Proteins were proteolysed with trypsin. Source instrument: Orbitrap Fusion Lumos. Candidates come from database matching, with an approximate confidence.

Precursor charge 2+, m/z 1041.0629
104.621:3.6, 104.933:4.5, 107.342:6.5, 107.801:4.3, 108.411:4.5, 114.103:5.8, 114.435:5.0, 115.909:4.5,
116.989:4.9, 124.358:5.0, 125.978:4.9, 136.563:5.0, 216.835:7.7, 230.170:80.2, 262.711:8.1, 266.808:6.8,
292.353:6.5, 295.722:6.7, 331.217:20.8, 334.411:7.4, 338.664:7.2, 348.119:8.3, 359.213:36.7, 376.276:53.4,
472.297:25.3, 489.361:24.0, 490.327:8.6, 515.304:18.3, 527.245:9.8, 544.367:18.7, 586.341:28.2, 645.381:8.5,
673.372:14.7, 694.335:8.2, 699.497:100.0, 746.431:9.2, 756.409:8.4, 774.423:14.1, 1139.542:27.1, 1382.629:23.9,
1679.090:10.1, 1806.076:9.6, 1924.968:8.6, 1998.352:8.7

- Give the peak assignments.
  376.276	y1
489.361	y2
699.497	y4
359.213	b1
472.297	b2
586.341	b3
673.372	b4
774.423	b5
1139.542	b8
1382.629	b10
756.409	b5-H2O
331.217	a1
645.381	a4
230.170	whole tag

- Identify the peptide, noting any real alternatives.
  (tmt)-ELNSTYSDQDPLLK(tmt), 0.99